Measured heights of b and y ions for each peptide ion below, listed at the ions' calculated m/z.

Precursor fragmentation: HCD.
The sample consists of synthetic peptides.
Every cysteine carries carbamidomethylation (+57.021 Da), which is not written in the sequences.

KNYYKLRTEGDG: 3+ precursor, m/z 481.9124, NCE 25
191.066; 15 <y2>
569.272; 8 <b4>
598.825; 23 <b9²⁺>
601.296; 23 <y10²⁺>
627.336; 38 <b10²⁺>
634.279; 15 <y6>
658.318; 100 <y11²⁺>
684.849; 77 <b11²⁺>
747.363; 23 <y7>

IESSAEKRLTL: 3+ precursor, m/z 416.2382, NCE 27
132.102; 2 <y1>
233.150; 1 <y2>
243.134; 8 <b2>
315.719; 1 <y5²⁺>
415.758; 5 <y7²⁺>
459.274; 9 <y8²⁺>
502.335; 3 <y4>
502.790; 78 <y9²⁺>
558.306; 39 <b10²⁺>
567.312; 100 <y10²⁺>
630.430; 5 <y5>
759.472; 4 <y6>
830.509; 3 <y7>
917.541; 2 <y8>

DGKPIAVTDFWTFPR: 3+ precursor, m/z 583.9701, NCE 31
175.119; 9 <y1>
272.172; 23 <y2>
291.666; 2 <b6²⁺>
301.151; 5 <b3>
341.200; 4 <b7²⁺>
353.687; 7 <y5²⁺>
391.724; 6 <b8²⁺>
419.240; 37 <y3>
427.221; 3 <y6²⁺>
449.237; 3 <b9²⁺>
511.287; 9 <b5>
520.288; 100 <y4>
582.325; 40 <b6>
681.393; 22 <b7>
706.367; 50 <y5>
782.441; 4 <b8>
853.436; 14 <y6>
897.468; 21 <b9>
968.462; 11 <y7>
1044.536; 9 <b10>
1069.510; 7 <y8>

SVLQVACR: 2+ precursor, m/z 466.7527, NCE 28
175.119; 7 <y1>
187.108; 61 <b2>
300.192; 13 <b3>
317.160; 6 <y5²⁺>
335.150; 9 <y2>
373.703; 28 <y6²⁺>
406.187; 50 <y3>
428.250; 7 <b4>
505.255; 98 <y4>
527.319; 3 <b5>
633.314; 88 <y5>
746.398; 100 <y6>

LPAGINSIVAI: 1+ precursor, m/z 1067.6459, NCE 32
203.139; 2 <y2>
211.144; 12 <b2>
282.181; 10 <b3>
302.207; 2 <y3>
339.203; 100 <b4>
452.287; 35 <b5>
566.330; 34 <b6>
653.362; 66 <b7>
766.446; 29 <b8>
865.514; 18 <b9>
936.551; 7 <b10>
954.562; 5 <y10>

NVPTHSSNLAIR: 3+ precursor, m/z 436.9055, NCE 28
175.119; 5 <y1>
214.119; 15 <b2>
288.203; 5 <y2>
359.240; 12 <y3>
449.249; 53 <y8²⁺>
472.324; 4 <y4>
499.773; 23 <y9²⁺>
548.299; 100 <y10²⁺>
586.367; 4 <y5>
673.399; 11 <y6>
760.431; 30 <y7>
897.490; 12 <y8>
998.538; 3 <y9>

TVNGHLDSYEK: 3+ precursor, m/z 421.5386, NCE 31
147.113; 76 <y1>
201.123; 39 <b2>
255.127; 1 <b5²⁺>
276.155; 34 <y2>
439.219; 13 <y3>
446.214; 100 <y7²⁺>
474.725; 49 <y8²⁺>
509.247; 5 <b5>
526.251; 52 <y4>
531.746; 90 <y9²⁺>
581.280; 15 <y10²⁺>
641.278; 61 <y5>
737.358; 3 <b7>
754.362; 87 <y6>
824.390; 2 <b8>
891.421; 13 <y7>
948.442; 12 <y8>
1062.485; 3 <y9>

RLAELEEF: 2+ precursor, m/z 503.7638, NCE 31
166.086; 74 <y1>
270.192; 2 <b2>
295.129; 5 <y2>
341.230; 5 <b3>
470.272; 44 <b4>
583.356; 46 <b5>
712.399; 100 <b6>
841.441; 67 <b7>

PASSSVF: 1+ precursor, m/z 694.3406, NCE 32
169.097; 78 <b2>
256.129; 91 <b3>
343.161; 100 <b4>
430.193; 75 <b5>
529.262; 41 <b6>